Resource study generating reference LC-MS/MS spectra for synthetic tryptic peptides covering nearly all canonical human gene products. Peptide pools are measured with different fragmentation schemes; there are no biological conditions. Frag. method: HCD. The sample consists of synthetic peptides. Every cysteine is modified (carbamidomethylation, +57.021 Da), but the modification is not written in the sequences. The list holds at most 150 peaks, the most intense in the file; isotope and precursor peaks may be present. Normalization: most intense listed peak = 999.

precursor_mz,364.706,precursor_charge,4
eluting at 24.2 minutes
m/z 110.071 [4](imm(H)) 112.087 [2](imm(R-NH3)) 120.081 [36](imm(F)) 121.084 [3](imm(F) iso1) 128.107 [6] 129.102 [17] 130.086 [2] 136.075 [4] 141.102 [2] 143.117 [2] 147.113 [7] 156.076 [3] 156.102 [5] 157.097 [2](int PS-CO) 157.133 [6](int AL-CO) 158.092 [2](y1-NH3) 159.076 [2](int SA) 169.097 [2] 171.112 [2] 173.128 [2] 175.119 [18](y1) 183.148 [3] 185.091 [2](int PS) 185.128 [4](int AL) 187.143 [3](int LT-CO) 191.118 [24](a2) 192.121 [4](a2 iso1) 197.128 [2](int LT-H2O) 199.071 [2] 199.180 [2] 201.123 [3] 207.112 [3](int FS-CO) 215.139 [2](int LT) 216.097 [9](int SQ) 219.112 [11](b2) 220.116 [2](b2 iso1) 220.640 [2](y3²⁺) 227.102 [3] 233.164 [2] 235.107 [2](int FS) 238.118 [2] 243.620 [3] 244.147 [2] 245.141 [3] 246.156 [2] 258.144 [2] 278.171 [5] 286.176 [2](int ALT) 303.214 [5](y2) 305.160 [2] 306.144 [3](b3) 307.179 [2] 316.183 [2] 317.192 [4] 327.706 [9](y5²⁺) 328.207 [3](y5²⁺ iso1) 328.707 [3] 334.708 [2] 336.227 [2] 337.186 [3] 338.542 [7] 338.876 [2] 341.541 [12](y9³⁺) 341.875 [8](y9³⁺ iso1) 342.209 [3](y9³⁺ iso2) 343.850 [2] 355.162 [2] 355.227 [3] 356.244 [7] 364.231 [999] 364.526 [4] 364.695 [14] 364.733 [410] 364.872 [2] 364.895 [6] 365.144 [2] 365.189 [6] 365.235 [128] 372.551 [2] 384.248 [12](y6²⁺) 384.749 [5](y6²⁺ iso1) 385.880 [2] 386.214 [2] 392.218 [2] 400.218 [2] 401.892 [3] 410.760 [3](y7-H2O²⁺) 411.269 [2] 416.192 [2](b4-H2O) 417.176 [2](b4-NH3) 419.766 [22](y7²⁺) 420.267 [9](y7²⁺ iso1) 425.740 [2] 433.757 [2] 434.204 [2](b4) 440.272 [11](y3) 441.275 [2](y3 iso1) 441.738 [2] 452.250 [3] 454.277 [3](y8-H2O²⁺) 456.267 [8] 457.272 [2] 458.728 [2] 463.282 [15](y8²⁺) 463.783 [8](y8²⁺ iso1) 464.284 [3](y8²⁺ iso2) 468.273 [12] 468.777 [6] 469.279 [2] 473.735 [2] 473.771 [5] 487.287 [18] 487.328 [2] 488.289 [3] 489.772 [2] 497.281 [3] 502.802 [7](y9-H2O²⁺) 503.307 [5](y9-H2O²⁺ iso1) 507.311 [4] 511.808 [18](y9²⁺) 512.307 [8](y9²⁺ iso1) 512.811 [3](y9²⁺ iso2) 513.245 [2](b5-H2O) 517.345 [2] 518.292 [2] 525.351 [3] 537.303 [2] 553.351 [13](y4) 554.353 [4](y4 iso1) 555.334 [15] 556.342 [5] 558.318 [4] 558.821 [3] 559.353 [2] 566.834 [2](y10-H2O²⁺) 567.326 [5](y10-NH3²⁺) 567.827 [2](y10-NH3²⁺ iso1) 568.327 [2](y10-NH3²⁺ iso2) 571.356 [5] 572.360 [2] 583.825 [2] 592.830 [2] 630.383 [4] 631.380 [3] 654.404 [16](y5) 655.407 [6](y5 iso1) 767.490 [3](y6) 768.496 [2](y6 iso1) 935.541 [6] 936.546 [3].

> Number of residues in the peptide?
13 residues in total.

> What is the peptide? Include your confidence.
AFSQPSALTIHKR, 99%

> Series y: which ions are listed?
y1, y2, y3, y4, y5, y6, y7, y8 and y9.